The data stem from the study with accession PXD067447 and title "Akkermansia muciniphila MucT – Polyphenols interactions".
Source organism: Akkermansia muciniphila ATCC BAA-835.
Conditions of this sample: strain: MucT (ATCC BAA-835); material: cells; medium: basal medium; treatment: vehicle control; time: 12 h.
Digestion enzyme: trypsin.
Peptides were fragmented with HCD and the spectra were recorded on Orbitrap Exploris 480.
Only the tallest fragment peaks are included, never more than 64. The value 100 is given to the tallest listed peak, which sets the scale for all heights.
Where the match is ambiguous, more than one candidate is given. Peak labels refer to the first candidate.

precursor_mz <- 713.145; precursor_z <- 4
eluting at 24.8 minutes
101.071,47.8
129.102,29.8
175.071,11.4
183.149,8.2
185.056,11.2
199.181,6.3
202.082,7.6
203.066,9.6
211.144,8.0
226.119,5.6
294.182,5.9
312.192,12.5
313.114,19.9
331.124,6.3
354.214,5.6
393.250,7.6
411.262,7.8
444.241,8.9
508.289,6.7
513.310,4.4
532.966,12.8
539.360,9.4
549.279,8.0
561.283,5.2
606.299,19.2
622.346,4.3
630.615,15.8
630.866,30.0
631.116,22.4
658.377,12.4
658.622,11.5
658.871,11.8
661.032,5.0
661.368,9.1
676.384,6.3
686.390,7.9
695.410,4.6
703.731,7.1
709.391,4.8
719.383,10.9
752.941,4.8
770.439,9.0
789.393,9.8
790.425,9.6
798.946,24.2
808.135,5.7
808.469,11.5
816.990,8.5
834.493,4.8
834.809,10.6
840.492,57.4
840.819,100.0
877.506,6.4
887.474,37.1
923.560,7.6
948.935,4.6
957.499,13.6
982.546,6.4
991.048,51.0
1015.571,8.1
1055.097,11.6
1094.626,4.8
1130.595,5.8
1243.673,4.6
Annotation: 549.279 = y4; 606.299 = y5 +G; 719.383 = y6 +L; 790.425 = y7 +A; 887.474 = y8 +P; 444.241 = y8++; 1015.571 = y9 +K; 508.289 = y9++; 1130.595 = y10 +D; 1243.673 = y11 +L; 622.346 = y11++; 686.390 = y12++ +K; 798.946 = y14++ +PQ; 532.966 = y14+++; 991.048 = y18++; 661.032 = y18+++; 1055.097 = y19++ +K; 703.731 = y19+++; 770.439 = y21+++ +TV; 808.135 = y22+++ +L; 840.492 = y23+++ +P; 630.615 = y23++++; 203.066 = b2 +DS; 331.124 = b3 +Q; 982.546 = y18-NH3++; 185.056 = b2-H2O; 313.114 = b3-H2O; 175.071 = a2; 183.149 = int PL-CO; 211.144 = int PL; 226.119 = int QP; 294.182 = int PLT-H2O; 312.192 = int PLT; 354.214 = int PQK; 411.262 = int PLTV; 539.360 = int PLTVK; 101.071 = imm. Q; 630.866 = y23++++ iso1; 631.116 = y23++++ iso2; 661.368 = y18+++ iso1; 808.469 = y22+++ iso1; 840.819 = y23+++ iso1
Best candidate: DSQPLTVKPSSLPQKLDKPALGPNYR [0.99]
PTMs: none
Elemental formula: C127H209N35O39
Monoisotopic mass: 2848.5447 Da
Bond coverage: 16 of 25
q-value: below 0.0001
Protein's organism: Akkermansia muciniphila
Observed mass: 2848.551 Da
Stretches of unproven order: D1-S2, T6-V7, P9-L12, P13-Q14, P23-R26